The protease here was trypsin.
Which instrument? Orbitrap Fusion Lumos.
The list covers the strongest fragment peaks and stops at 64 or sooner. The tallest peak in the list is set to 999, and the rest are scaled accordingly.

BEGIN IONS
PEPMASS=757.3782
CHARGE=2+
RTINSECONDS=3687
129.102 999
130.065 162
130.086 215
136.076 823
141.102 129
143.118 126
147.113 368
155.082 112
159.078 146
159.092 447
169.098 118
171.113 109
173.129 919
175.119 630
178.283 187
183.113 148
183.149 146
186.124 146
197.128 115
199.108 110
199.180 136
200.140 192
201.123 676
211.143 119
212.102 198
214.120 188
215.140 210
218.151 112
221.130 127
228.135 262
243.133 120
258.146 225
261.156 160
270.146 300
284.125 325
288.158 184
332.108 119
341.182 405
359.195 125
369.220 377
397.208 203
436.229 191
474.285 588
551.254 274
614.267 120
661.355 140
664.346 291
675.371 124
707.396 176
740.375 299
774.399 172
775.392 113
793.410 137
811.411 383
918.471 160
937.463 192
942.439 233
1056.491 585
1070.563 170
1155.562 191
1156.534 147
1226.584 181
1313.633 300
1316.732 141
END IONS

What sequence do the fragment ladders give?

The 2+ precursor ion, m/z 757.3782, has neutral mass 1512.742 Da.

y ions read from the C-terminal end; the starting point is water plus a proton (19.018):
y1 147.113: +128.095 = K
y2 218.151: +71.038 = A
y4 436.229: +218.078 = tentatively A + M(+15.99), or M + S, order unknown
y5 551.254: +115.025 = D
y6 664.346: +113.092 = L/I
y7 811.411: +147.065 = F
y8 942.439: +131.028 = M
y9 1056.491: +114.052 = N
y10 1155.562: +99.071 = V
y11 1226.584: +71.022 = A
y12 1313.633: +87.049 = S
Delta mass, final y ion to intact peptide (MH+): 200.12 = tentatively L/I + S, or T + V, order unknown

Reading from the N-terminal end, the b series starts at a proton (1.007):
b2 201.123: +200.116 = tentatively L/I + S, or T + V, order unknown
b3 288.158: +87.035 = S
b4 359.195: +71.037 = A

Together the steps give (200.116 Da)SAVNMFLD(218.078 Da)AK, with each open stretch written as its mass. Any L could be I.

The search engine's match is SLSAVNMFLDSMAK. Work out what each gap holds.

SL weighs 200.116, for the gap of 200.116.
SM weighs 218.073, for the gap of 218.078.
Calculated mass 1512.732 Da; observed 1512.742 Da.

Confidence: 99%
Annotated peaks: y1-H2O = 129.10, a2 = 173.13, b2 = 201.12, y9 = 1056.49, b4-H2O = 341.18, y7 = 811.41, y1 = 147.11, y12 = 1313.63, b3-H2O = 270.15, y6 = 664.35, y5 = 551.25, y8 = 942.44, internal SAV = 258.15, y1-NH3 = 130.09, y7-H2O²⁺ = 397.21, y2-H2O = 200.14, y10 = 1155.56, y4 = 436.23, b3 = 288.16, y11 = 1226.58, b2-H2O = 183.11, y7-H2O = 793.41, b4 = 359.20, y2 = 218.15